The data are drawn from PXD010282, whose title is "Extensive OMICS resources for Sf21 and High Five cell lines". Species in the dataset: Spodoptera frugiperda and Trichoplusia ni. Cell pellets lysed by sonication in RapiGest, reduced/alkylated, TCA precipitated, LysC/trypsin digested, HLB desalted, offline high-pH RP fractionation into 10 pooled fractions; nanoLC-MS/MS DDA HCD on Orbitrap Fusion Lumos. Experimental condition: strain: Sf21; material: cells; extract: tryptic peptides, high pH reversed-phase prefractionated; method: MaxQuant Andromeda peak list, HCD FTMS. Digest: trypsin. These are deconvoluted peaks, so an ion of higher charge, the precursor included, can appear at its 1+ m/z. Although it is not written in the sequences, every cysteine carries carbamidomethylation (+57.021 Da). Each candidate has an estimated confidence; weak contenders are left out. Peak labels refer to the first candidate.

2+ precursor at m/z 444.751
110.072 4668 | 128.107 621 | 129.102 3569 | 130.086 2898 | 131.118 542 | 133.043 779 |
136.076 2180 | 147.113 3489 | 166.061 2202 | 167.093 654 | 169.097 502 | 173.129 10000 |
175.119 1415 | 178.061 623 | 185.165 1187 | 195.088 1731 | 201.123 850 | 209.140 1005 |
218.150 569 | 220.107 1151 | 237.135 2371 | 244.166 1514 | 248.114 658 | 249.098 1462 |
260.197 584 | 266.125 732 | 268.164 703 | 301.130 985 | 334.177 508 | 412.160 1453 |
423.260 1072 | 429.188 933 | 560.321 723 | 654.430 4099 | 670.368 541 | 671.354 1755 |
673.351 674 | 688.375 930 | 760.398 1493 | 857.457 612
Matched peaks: imm(H) = 110.072, y1-H2O = 129.102, y1-NH3 = 130.086, imm(Y) = 136.076, y1 = 147.113, a2 = 173.129, b2 = 201.123, y2 = 260.197, internal QH = 266.125, internal HY = 301.130, y3 = 423.260, internal QHY = 429.188, y4 = 560.321, y5-NH3 = 671.354, y5 = 688.375
Peptide call: SIQHYLK 50% / SLQHYLK 50%